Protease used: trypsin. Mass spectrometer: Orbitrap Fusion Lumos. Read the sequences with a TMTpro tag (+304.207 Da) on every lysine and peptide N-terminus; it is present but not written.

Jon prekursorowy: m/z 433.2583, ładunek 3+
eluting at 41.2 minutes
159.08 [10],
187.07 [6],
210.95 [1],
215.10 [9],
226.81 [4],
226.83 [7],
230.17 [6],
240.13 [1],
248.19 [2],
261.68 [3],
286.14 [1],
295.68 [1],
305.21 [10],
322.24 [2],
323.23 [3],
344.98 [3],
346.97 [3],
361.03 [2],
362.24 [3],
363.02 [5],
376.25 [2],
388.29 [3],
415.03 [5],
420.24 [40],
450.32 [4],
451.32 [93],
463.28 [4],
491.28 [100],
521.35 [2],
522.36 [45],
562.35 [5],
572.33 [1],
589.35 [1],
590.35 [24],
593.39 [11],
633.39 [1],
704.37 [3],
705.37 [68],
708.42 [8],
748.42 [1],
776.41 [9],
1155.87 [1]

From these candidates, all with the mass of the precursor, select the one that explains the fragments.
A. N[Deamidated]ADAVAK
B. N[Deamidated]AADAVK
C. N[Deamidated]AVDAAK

(C)

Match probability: 0.99
Matched peaks: y1 451.32, y2 522.36, y2++ 261.68, y3 593.39, y4 708.42, b1 420.24, b2 491.28, b3 590.35, b4 705.37, b5 776.41, b3-H2O 572.33, a2 463.28, a3 562.35, a5 748.42, int(DA-CO) 159.08, int(DA) 187.07, int(VD) 215.10, int(AVD) 286.14, intact tag 305.21